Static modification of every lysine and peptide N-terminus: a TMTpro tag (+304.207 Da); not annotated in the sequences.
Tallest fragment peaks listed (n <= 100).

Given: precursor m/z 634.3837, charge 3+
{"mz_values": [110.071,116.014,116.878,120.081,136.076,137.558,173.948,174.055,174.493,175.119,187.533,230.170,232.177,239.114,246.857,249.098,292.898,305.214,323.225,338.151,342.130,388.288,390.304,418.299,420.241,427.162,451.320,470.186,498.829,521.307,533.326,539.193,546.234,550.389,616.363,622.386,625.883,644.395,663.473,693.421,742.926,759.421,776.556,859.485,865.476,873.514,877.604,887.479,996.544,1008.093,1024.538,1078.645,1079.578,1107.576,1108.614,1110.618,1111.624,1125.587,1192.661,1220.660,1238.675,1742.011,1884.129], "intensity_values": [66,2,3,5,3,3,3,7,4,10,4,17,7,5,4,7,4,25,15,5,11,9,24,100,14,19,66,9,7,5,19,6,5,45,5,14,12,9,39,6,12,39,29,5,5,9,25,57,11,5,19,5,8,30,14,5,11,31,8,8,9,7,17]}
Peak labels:
451.320: y1 +K
550.389: y2 +V
663.473: y3 +L
776.556: y4 +L
877.604: y5 +T
418.299: b1 +I
644.395: b3 +PE
759.421: b4 +D
887.479: b5 +Q
1024.538: b6 +H
1125.587: b7 +T
1238.675: b8 +L
498.829: y6-18^2
1107.576: b7-18
1220.660: b8-18
390.304: a1
859.485: a5
996.544: a6
239.114: internal HT
342.130: internal PED
470.186: internal PEDQ
110.071: imm H
305.214: cleaved tag
Possible peptides: {"IPEDQHTLLVK": "99%"}
Modifications: only the fixed ones; Elemental formula: C74[13C]14H147N17[15N]4O24; Calculated monoisotopic mass: 1900.1279 Da; Share of listed intensity explained: 67%; Order not fixed by the main ion series: P2-E3

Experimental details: Material from Mus musculus was analysed. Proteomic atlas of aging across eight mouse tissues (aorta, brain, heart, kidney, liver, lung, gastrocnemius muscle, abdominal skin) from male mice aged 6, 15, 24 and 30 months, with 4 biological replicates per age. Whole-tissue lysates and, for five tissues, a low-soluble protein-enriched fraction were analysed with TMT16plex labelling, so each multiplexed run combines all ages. Conditions of this sample: strain: C57BL/6J; genotype: wild type; mixed in run: ages 6, 15, 24 and 30 months. The digest was prepared with trypsin. Spectra were acquired on Orbitrap Fusion Lumos.